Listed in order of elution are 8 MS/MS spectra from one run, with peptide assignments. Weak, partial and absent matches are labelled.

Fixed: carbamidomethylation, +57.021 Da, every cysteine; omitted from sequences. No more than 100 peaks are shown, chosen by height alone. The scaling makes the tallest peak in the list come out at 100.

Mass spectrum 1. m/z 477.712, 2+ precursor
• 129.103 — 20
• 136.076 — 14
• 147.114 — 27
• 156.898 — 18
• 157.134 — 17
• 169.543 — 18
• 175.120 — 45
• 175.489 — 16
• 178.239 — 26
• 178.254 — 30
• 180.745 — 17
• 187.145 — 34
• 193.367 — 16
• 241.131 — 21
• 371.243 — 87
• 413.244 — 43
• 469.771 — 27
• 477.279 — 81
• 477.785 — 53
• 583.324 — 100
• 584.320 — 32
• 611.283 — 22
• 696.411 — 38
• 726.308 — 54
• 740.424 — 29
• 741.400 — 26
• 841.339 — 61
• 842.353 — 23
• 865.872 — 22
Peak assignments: 175.120 y1, 611.283 y5, 726.308 y6, 841.339 y7, 136.076 imm. Y
Peptide: LDDDYGTR
Certainty: 85%
Competing matches: something else, probability 15%

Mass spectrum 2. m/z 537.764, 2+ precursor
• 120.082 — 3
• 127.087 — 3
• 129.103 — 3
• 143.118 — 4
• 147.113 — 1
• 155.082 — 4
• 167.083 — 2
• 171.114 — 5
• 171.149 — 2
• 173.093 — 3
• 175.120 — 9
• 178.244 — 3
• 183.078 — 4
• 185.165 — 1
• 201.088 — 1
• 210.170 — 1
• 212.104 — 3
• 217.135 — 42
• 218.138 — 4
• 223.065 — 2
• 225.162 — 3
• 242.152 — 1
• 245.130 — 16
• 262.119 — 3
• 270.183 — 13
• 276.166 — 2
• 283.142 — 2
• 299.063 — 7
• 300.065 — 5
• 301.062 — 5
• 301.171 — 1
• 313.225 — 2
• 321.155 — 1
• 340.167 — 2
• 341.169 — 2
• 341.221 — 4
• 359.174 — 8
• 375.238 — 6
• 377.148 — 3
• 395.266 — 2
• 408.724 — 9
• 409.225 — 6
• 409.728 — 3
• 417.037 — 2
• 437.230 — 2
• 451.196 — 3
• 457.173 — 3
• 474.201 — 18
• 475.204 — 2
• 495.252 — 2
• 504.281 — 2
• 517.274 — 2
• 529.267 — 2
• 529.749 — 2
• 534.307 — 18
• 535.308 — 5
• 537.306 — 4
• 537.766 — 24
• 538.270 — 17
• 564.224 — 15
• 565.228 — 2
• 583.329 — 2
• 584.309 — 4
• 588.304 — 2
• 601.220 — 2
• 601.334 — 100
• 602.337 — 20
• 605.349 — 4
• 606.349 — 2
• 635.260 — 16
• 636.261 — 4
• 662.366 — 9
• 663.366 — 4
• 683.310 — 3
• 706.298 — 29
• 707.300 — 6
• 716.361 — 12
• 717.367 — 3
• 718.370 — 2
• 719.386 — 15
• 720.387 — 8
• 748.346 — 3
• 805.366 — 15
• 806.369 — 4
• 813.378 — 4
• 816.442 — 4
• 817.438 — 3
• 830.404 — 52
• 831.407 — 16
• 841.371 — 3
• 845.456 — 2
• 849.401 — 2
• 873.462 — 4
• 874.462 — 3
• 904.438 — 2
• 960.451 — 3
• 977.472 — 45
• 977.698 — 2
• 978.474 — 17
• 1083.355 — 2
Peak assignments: -
Peptide: unassigned

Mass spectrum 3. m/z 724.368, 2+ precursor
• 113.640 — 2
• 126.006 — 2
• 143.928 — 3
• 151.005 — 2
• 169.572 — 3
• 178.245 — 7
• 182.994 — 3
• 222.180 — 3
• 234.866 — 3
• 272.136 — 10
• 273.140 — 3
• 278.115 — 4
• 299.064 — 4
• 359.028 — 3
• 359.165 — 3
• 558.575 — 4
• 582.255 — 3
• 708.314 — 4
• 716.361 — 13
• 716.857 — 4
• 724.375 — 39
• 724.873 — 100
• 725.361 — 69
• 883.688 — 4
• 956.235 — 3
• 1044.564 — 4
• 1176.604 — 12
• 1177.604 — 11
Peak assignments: -
Peptide: none found

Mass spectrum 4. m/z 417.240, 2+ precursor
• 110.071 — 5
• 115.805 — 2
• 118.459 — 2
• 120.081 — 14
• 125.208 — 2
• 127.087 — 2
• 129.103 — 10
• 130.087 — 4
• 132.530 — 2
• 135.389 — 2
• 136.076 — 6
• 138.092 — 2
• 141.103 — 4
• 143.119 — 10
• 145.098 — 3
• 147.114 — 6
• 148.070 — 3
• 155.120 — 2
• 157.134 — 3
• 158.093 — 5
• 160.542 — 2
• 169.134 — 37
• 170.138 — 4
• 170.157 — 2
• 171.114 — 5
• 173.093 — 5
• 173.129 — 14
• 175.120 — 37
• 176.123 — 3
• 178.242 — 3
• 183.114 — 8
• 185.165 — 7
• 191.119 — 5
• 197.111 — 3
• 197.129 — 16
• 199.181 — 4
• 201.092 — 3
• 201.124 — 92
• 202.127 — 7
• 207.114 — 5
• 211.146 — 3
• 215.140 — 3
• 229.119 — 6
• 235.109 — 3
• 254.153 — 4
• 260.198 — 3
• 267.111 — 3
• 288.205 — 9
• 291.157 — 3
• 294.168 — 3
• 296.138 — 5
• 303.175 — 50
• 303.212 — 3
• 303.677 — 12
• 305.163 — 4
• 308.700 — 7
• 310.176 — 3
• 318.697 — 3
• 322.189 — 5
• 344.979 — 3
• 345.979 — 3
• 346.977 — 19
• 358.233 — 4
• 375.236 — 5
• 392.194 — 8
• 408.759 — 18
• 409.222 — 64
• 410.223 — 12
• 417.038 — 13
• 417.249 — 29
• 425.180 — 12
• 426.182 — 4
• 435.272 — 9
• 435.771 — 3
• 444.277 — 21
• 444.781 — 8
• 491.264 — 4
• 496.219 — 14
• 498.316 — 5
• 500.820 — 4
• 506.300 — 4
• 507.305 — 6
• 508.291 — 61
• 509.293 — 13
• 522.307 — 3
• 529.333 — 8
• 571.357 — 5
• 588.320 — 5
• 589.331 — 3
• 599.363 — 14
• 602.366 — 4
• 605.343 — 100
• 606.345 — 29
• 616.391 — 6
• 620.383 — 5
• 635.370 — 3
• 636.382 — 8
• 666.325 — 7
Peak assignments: -
Peptide: no peptide assigned

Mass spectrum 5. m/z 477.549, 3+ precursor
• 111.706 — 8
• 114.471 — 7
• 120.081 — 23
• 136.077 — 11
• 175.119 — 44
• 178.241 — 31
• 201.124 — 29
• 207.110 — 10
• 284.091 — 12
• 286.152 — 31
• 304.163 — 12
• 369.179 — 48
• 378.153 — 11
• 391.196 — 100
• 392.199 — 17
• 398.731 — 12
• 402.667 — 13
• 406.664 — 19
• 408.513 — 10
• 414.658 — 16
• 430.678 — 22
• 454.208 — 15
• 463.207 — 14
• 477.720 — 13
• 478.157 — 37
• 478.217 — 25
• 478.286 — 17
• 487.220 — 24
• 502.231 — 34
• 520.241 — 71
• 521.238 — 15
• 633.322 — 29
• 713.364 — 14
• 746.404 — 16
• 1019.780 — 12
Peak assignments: -
Peptide: no reliable match

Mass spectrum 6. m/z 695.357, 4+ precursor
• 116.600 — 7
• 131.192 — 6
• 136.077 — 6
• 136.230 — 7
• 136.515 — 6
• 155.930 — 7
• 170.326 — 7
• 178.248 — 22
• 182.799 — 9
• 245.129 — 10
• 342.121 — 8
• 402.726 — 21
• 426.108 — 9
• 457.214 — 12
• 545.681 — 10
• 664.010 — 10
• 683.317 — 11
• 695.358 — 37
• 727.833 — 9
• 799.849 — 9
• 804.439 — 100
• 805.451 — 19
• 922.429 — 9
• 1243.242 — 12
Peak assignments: -
Peptide: no confident match

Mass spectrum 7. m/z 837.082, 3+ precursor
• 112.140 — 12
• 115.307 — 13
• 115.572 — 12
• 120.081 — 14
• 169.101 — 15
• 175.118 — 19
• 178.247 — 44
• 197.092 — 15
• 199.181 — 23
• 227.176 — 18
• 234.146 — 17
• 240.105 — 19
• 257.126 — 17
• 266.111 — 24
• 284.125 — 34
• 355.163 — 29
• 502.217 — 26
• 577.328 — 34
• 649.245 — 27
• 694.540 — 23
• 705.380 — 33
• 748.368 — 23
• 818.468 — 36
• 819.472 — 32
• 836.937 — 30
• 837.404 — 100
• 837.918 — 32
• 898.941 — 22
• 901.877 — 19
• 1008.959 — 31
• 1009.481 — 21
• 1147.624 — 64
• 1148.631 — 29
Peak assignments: 234.146 y2, 577.328 y5, 705.380 y6, 818.468 y7, 1147.624 y10, 502.217 b5, 649.245 b6, 197.092 b2-H2O, 284.125 b3-H2O, 355.163 b4-H2O, 199.181 int. II-CO, 227.176 int. II, 257.126 int. QQ, 819.472 y7 13C, 1148.631 y10 13C
Peptide: [+42.0106]-ATSAEM[+15.9949]SGTVQQIESIIQTIESK
Certainty: 90%
Competing matches: none in contention

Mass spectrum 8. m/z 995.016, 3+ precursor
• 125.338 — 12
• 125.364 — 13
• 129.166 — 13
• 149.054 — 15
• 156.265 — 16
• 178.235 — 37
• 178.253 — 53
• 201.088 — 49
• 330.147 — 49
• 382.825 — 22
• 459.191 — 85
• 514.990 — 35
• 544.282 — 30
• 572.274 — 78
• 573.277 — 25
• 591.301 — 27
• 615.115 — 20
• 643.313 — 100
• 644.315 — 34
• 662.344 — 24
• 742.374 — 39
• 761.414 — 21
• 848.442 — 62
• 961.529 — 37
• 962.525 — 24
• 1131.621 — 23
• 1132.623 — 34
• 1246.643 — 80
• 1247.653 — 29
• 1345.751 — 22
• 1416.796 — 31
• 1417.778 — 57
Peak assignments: -
Peptide: unknown

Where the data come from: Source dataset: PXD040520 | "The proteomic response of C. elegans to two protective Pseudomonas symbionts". Source species: Caenorhabditis elegans. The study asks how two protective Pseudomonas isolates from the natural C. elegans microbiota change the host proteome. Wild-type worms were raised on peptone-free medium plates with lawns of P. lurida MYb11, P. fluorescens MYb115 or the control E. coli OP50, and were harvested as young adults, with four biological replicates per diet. Conditions of this sample: material: whole body; genotype: wild type; treatment: Pseudomonas lurida MYb11; time: 12 h post L4 (young adult); medium: peptone-free medium plates. Proteolysis: trypsin. The measurements used Orbitrap Fusion Lumos as the mass spectrometer and HCD for fragmentation.